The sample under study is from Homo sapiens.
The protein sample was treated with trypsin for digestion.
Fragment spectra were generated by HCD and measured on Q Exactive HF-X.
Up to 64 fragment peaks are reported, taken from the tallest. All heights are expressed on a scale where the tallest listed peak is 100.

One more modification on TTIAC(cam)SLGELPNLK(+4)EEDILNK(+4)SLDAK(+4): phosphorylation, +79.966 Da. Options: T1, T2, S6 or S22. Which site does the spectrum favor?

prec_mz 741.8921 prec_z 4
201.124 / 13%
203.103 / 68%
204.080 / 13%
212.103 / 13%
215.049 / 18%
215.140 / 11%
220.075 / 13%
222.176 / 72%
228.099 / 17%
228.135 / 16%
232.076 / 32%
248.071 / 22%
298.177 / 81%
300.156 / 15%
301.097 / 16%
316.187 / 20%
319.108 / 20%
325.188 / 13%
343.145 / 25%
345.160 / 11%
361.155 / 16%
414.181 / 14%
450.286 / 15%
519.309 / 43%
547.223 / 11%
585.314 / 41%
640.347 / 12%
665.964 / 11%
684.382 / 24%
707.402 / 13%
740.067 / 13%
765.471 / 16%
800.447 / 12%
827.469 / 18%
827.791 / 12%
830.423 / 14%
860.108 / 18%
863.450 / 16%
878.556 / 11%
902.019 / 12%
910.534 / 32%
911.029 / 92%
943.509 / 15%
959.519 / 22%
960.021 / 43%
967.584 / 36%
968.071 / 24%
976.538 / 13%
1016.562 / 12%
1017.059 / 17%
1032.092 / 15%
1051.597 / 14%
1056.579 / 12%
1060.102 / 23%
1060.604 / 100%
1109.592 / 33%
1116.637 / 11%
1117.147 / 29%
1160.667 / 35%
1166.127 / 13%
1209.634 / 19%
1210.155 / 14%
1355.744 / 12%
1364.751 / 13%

S22 carries the modification: TTIAC(cam)SLGELPNLK(+4)EEDILNK(+4)S(ph)LDAK(+4). Agreement with y7 at 863.450, y16^2 at 960.021 and y19^2 at 1109.592 is found for S22 but not for S6. A fit to b2 at 203.103, y16^2 at 960.021 and y19^2 at 1109.592 is obtained with S22 and not with T2. The fragment evidence, b2 at 203.103, y16^2 at 960.021 and y19^2 at 1109.592, agrees with S22 but not with T1.

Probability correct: 0.99
Marked peaks: int(SL) (201.124), b2 (203.103), int(AC(cam)-CO) (204.080), int(PN) (212.103), int(TI) (215.140), int(C(cam)S-CO) (220.075), y2 (222.176), int(NL) (228.135), int(AC(cam)) (232.076), int(C(cam)S) (248.071), b3-H2O (298.177), int(LGE) (300.156), int(AC(cam)S-H2O) (301.097), b3 (316.187), int(AC(cam)S) (319.108), int(LPN) (325.188), int(C(cam)SL-H2O) (343.145), int(IAC(cam)) (345.160), int(C(cam)SL) (361.155), y4 (450.286), y5-H3PO4 (519.309), y16^3 (640.347), y19^3 (740.067), y7-H3PO4 (765.471), y22^3 (860.108), y7 (863.450), y8-H3PO4 (878.556), y16-H3PO4^2 (911.029), y8-NH3 (959.519), y16^2 (960.021), y17-H3PO4^2 (967.584), y8 (976.538), y17^2 (1016.562), y17^2 13C (1017.059), y18-H3PO4^2 (1032.092), y19-H3PO4^2 (1060.604), y19^2 (1109.592), y20-H3PO4^2 (1117.147), y21-H3PO4^2 (1160.667), y20^2 (1166.127), y21^2 (1209.634), y12-H3PO4 (1364.751)